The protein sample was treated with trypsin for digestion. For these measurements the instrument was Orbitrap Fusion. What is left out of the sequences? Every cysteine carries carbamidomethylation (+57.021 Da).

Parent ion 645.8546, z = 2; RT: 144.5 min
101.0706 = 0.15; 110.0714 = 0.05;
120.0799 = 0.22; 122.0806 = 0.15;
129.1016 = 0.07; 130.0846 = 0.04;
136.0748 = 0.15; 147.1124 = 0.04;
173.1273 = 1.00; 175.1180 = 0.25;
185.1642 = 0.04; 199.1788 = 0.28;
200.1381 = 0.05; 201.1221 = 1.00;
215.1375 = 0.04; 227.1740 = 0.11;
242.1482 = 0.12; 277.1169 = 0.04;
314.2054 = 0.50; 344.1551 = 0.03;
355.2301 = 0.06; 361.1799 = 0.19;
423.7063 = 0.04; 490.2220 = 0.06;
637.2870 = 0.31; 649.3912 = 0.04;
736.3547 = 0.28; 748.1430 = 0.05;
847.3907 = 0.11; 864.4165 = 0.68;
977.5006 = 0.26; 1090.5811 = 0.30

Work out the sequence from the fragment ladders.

Precursor neutral mass is 1289.695 Da (m/z 645.8546, charge state 2+).

y series (read from the C-terminus; start 19.018, water plus a proton):
y1 175.1180: +156.1002 = R
y? 361.1799: +186.0619 = tentatively W, or A + D, or E + G, order unknown
y? 490.2220: +129.0421 = E
y? 637.2870: +147.0650 = F
y? 736.3547: +99.0677 = V
y? 864.4165: +128.0618 = Q
y? 977.5006: +113.0841 = L/I
y? 1090.5811: +113.0805 = L/I
Gap from the last y ion to MH+: 200.12 = tentatively L/I + S, or T + V, order unknown

b-ion series, N-terminus onward, starting at 1.007 (a proton):
b2 201.1221: +200.1148 = tentatively L/I + S, or T + V, order unknown
b3 314.2054: +113.0833 = L/I

These steps get as far as [gap 200.1148]LLQVFE[gap 186.0619]R, leaving the gaps open. Any L could be I.

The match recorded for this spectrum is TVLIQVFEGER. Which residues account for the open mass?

200.1148: TV, 200.116 by calculation
186.0619: GE, 186.064 by calculation
Total: 1289.698 Da calculated, 1289.695 Da from the precursor.

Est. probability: 99%
Fragment matches: b2 201.1221; a2 173.1273; y7 864.4165; b3 314.2054; y5 637.2870; y9 1090.5811; y6 736.3547; int(LI-CO) 199.1788; y8 977.5006; y1 175.1180; Imm-F 120.0799; y3 361.1799; Imm-Q 101.0706; int(IQ) 242.1482; y7-NH3 847.3907; int(LI) 227.1740; y4 490.2220; int(LIQ) 355.2301; y7-H2O++ 423.7063; int(FE) 277.1169; y3-NH3 344.1551